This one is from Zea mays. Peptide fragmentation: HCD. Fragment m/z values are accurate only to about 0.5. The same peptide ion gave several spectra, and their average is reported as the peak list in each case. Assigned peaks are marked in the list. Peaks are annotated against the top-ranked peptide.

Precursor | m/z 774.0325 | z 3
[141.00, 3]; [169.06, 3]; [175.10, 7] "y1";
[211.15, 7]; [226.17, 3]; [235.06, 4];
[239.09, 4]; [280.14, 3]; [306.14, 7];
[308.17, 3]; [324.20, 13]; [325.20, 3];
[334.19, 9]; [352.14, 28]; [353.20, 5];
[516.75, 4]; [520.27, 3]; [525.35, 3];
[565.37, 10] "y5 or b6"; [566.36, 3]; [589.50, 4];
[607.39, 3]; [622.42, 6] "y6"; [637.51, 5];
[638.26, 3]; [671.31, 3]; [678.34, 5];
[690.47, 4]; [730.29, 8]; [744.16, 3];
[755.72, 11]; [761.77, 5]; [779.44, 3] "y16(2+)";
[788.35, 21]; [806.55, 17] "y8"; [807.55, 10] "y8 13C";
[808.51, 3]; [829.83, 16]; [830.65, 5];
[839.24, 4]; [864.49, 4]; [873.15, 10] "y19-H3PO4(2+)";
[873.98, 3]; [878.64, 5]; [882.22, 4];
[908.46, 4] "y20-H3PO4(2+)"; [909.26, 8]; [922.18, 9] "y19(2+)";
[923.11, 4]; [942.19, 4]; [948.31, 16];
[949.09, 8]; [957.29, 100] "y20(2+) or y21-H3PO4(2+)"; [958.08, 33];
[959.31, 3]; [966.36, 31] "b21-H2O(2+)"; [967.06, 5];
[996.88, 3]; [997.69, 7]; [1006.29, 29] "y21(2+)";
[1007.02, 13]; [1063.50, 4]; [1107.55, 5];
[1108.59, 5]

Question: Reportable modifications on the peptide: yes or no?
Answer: Yes, the following: phosphorylation on S16.

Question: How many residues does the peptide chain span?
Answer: Residues: 24.

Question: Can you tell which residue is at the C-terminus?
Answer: Residue: arginine (R).

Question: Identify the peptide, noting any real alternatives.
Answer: ATHPASPTAGAGGDRS[+79.9663]PSGPPPVR
Estimated confidence: 90%
Runners-up: ATHPASPTAGAGGDRSPS[+79.9663]GPPPVR (10%)